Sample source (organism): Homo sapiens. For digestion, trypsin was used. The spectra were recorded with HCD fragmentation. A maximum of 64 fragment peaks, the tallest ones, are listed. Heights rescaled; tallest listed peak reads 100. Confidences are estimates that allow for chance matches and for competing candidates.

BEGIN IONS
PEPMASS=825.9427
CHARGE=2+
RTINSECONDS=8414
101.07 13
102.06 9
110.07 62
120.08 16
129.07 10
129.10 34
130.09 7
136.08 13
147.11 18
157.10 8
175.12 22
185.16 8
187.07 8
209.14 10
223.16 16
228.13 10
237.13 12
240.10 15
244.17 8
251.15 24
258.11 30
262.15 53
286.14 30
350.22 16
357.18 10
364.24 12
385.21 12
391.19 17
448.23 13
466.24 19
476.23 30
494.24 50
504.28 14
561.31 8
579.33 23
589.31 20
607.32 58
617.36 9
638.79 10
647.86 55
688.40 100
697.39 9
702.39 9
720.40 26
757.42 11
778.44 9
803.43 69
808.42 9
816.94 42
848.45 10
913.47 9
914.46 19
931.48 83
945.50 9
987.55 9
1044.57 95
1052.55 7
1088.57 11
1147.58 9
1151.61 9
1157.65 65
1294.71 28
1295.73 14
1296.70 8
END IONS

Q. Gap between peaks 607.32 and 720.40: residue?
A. The interval measures 113.08 and matches leucine or isoleucine (L/I), residue mass 113.08.

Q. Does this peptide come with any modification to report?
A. Yes, it bears deamidation on N8.

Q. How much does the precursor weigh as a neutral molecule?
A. (m/z − 1.00728) × 2 = 1649.871 Da.

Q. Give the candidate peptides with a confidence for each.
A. EQVHLIQN(deam)AIIESR (firm)

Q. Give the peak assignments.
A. 688.40 is y(6), 1044.57 is y(9), 931.48 is y(8), 803.43 is y(7), 1157.65 is y(10), 110.07 is H immonium, 607.32 is b(5), 647.86 is y(11)++, 262.15 is y(2), 494.24 is b(4), 816.94 is prec-H2O++, 258.11 is b(2), 476.23 is b(4)-H2O, 1294.71 is y(11), 720.40 is b(6), 251.15 is internal HL, 579.33 is y(10)++, 175.12 is y(1), 589.31 is b(5)-H2O, 466.24 is y(8)++, 914.46 is y(8)-NH3, 391.19 is y(3), 223.16 is internal HL-CO, 350.22 is internal VHL, 240.10 is b(2)-H2O, 504.28 is y(4), 101.07 is Q immonium, 364.24 is internal HLI, 237.13 is internal VH, 228.13 is internal QV, 209.14 is internal VH-CO, 357.18 is b(3), 617.36 is y(5), 702.39 is b(6)-H2O, 102.06 is a(1), 697.39 is y(12)++, 913.47 is y(8)-H2O, 187.07 is internal N(deam)A

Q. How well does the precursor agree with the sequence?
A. From the calculated m/z, 825.9441, an error of -1.7 ppm follows.

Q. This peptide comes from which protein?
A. Izumo sperm-egg fusion protein 4 (IZUMO4, Q1ZYL8), residues 112 to 125.